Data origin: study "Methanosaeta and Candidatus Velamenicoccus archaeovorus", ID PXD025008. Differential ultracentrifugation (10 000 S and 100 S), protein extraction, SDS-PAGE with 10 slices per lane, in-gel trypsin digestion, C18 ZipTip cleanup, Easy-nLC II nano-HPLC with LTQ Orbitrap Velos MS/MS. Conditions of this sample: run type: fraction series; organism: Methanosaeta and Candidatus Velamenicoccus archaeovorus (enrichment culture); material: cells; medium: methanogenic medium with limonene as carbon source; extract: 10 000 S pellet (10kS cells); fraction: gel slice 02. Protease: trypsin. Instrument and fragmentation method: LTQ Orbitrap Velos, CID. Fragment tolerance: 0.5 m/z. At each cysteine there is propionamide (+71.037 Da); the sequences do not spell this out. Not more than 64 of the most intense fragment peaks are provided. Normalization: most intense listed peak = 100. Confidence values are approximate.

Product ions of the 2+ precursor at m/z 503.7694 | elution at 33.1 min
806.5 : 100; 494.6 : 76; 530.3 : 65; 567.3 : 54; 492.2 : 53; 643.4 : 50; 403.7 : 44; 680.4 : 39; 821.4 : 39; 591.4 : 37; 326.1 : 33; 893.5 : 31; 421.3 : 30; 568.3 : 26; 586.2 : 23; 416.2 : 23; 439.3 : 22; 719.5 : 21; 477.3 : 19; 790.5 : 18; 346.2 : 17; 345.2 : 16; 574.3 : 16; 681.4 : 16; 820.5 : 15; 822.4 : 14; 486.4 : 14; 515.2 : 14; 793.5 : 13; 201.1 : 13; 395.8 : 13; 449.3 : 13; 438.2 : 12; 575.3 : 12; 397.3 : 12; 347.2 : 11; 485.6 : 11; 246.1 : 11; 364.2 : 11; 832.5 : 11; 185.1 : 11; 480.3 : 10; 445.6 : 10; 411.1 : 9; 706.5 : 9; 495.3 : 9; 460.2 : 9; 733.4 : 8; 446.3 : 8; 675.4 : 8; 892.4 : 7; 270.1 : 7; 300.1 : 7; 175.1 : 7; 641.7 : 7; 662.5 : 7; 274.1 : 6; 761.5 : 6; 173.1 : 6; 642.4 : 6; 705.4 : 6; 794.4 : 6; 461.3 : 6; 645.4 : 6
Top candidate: DTAQVAFVR
Posterior probability: 99%
Share of listed intensity explained: 29%
Bond coverage: 8 of 8
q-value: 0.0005
Observed mass: 1005.524 Da
Peak assignments:
806.5 : 100 ?; 494.6 : 76 p-H2O^2; 530.3 : 65 ?; 567.3 : 54 ?; 492.2 : 53 y4; 643.4 : 50 ?; 403.7 : 44 ?; 680.4 : 39 ?; 821.4 : 39 ?; 591.4 : 37 y5; 326.1 : 33 ?; 893.5 : 31 ?; 421.3 : 30 y3; 568.3 : 26 ?; 586.2 : 23 b6; 416.2 : 23 b4; 439.3 : 22 ?; 719.5 : 21 y6; 477.3 : 19 ?; 790.5 : 18 y7; 346.2 : 17 ?; 345.2 : 16 ?; 574.3 : 16 ?; 681.4 : 16 ?; 820.5 : 15 ?; 822.4 : 14 ?; 486.4 : 14 ?; 515.2 : 14 b5; 793.5 : 13 ?; 201.1 : 13 ?; 395.8 : 13 y7^2; 449.3 : 13 ?; 438.2 : 12 ?; 575.3 : 12 ?; 397.3 : 12 ?; 347.2 : 11 ?; 485.6 : 11 ?; 246.1 : 11 ?; 364.2 : 11 ?; 832.5 : 11 b8; 185.1 : 11 ?; 480.3 : 10 ?; 445.6 : 10 ?; 411.1 : 9 ?; 706.5 : 9 ?; 495.3 : 9 ?; 460.2 : 9 ?; 733.4 : 8 b7; 446.3 : 8 y8^2; 675.4 : 8 ?; 892.4 : 7 ?; 270.1 : 7 b3-H2O; 300.1 : 7 ?; 175.1 : 7 y1; 641.7 : 7 ?; 662.5 : 7 ?; 274.1 : 6 y2; 761.5 : 6 ?; 173.1 : 6 ?; 642.4 : 6 ?; 705.4 : 6 a7; 794.4 : 6 ?; 461.3 : 6 ?; 645.4 : 6 ?